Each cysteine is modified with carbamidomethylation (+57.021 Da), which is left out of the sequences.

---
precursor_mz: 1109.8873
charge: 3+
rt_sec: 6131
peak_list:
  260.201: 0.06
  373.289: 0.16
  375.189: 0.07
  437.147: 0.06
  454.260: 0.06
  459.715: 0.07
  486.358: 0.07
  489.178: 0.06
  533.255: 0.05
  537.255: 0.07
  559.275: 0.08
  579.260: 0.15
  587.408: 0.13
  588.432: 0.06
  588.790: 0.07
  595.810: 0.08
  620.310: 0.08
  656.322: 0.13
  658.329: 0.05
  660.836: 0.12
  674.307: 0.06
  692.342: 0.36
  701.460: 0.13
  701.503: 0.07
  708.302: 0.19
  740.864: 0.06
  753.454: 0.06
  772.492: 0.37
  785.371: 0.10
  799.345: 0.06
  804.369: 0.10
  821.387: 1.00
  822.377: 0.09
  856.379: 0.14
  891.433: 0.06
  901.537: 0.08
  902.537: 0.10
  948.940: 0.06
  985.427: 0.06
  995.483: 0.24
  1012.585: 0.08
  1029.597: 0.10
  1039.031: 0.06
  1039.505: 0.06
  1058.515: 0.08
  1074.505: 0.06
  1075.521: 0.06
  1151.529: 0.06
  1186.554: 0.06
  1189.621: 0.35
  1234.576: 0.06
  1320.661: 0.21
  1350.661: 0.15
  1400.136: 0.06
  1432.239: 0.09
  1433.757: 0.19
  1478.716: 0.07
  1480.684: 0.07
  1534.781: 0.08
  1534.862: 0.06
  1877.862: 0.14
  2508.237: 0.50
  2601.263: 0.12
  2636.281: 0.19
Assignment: FCASLLEPSQTLEMSVTLMCQEANTILLK
How sure: 99%
Molecular formula: C143H239N35O47S4
Monoisotopic mass: 3326.6270 Da
Error: +3.9 ppm
Intensity explained: 51%
Bond coverage: 15 of 28
Observed mass: 3326.640 Da
Residues the ladder does not order: F1-L5, P8-T11, L12-V16, L28-K29
Annotated peaks:
y2 260.201
y4 486.358
y5 587.408
y6 701.460
y7 772.492
y8 901.537
y9 1029.597
y10 1189.621
y11 1320.661
y11(2+) 660.836
y12 1433.757
y13 1534.781
y23 2636.281
b5 579.260
b6 692.342
b7 821.387
b11 1234.576
y9-NH3 1012.585
y18-NH3(2+) 1039.031
b17-NH3 1877.862
internal-CQEA 489.178
internal-PSQTLE 656.322

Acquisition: Digested with trypsin. Measurements were performed with timsTOF Pro as the instrument.